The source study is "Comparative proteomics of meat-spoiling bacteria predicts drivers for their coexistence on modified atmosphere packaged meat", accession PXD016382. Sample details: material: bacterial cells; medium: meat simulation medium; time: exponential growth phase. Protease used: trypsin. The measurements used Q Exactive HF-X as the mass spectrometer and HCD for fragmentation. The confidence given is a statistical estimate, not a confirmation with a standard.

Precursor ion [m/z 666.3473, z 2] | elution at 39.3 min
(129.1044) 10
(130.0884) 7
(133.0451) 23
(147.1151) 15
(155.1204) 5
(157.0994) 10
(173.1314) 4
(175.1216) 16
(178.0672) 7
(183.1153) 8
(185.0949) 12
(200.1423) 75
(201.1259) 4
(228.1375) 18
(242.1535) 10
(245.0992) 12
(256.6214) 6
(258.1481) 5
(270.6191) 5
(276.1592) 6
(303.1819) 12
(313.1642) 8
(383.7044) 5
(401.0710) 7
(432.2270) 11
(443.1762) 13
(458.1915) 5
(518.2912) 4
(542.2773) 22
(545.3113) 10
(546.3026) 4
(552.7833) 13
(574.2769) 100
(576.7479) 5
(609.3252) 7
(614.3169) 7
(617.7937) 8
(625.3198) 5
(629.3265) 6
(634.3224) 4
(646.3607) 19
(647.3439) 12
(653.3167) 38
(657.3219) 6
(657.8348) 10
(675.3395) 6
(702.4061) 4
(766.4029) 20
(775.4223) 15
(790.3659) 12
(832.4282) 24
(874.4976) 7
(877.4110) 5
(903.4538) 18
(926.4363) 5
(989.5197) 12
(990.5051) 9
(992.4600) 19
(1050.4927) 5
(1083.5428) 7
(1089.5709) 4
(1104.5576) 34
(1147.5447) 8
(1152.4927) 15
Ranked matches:
1. NIDDVKEELEK - 0.99
Mods: none; Molecular formula: C56H94N14O23; Theoretical neutral mass: 1330.6616 Da; Mass error: +13.8 ppm; Intensity explained: 30%; Bond coverage: 8 of 10; Observed mass: 1330.680 Da
Ions assigned: 129.1044: y1-18, 130.0884: y1-17, 147.1151: y1, 200.1423: a2, 228.1375: b2, 258.1481: y2-18, 276.1592: y2, 458.1915: b4, 518.2912: y4, 552.7833: y9^2+, 609.3252: y10^2+, 629.3265: y5-18, 657.8348: parent-17^2+, 775.4223: y6, 874.4976: y7, 989.5197: y8, 1104.5576: y9